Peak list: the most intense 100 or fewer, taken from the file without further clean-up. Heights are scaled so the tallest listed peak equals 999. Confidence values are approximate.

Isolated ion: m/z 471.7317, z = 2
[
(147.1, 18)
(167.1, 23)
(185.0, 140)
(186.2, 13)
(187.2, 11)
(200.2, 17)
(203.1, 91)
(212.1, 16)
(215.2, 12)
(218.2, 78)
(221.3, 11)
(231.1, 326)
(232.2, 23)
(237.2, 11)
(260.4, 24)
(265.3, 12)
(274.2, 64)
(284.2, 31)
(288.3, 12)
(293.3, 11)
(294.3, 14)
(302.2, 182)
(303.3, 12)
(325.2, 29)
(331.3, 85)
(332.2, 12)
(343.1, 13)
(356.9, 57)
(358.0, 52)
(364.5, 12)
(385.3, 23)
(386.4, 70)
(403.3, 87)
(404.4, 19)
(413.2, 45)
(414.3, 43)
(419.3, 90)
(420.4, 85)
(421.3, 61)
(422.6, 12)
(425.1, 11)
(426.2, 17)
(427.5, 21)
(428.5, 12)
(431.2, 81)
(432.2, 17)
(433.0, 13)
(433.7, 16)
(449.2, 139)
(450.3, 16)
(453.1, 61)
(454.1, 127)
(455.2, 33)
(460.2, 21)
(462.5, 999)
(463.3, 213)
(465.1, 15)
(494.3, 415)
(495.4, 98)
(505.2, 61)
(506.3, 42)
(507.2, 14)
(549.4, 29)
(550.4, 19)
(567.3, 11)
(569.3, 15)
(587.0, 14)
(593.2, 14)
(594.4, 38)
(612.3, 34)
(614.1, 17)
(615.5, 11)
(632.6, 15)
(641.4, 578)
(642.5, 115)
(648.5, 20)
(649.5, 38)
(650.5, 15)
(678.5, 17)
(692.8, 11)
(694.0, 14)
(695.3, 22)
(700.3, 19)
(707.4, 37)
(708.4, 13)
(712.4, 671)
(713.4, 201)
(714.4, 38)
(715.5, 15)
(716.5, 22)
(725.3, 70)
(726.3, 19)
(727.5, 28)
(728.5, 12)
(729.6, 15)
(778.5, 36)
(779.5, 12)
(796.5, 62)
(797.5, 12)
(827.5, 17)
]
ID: DDAFYIAK, confident
Molecular formula: C44H63N9O14
Mass error: -0.6 ppm
Cleavages seen: 6 of 7
Measured neutral mass: 941.449 Da
Peak labels: [(203.1, "a2"), (218.2, "y2"), (231.1, "b2"), (274.2, "a3"), (284.2, "b3-18"), (302.2, "b3"), (331.3, "y3"), (356.9, "y6^2"), (431.2, "b4-18"), (432.2, "b4-18+i"), (449.2, "b4"), (450.3, "b4+i"), (462.5, "p-18^2"), (494.3, "y4"), (495.4, "y4+i"), (612.3, "b5"), (641.4, "y5"), (642.5, "y5+i"), (707.4, "b6-18"), (708.4, "b6-18+i"), (712.4, "y6"), (713.4, "y6+i"), (725.3, "b6"), (726.3, "b6+i"), (778.5, "b7-18"), (779.5, "b7-18+i"), (796.5, "b7"), (797.5, "b7+i")]

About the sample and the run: The study's record names Bathymodiolus thermophilus and Bathymodiolus azoricus. Recorded for this sample: material: gill tissue. The enzyme used for digestion was trypsin. Fragment masses are of low resolution, good to about 0.5 m/z.